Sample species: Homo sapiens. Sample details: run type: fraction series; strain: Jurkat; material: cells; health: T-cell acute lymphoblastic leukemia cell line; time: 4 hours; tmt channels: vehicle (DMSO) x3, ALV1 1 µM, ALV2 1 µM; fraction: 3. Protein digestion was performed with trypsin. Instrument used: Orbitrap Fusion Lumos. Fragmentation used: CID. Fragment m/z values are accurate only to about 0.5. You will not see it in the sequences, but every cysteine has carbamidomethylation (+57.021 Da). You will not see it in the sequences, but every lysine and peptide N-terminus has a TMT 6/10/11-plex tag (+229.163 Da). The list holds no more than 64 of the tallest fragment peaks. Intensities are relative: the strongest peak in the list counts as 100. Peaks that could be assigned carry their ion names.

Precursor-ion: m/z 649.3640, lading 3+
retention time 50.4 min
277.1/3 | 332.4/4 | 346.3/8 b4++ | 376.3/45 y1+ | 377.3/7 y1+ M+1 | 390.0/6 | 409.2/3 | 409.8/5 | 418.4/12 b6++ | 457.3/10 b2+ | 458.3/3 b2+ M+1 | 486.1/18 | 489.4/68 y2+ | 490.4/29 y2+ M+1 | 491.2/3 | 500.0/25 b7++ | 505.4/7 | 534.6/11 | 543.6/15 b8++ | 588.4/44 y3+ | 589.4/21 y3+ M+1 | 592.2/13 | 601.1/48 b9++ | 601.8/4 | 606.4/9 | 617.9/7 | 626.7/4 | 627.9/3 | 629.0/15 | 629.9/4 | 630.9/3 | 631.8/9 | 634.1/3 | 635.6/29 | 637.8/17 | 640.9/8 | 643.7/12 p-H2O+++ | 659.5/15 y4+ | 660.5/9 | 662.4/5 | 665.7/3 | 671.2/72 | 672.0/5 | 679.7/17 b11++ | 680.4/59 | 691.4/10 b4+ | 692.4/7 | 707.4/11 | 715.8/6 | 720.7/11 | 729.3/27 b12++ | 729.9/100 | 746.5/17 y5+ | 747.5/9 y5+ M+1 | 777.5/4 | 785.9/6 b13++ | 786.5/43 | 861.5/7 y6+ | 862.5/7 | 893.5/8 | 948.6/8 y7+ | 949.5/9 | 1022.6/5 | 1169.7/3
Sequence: NLPHSGYSDSAVLK
Certainty: secure
Not ruled out: n/a
Mods: only the fixed ones
Molecular formula: C81[13C]8H142N20[15N]2O26
Monoisotopic mass: 1945.0675 Da
Share of listed intensity explained: 46%
Cleavages seen: 10 of 13
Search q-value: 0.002
Stretches of unproven order: N1-L2, P3-H4, S5-G6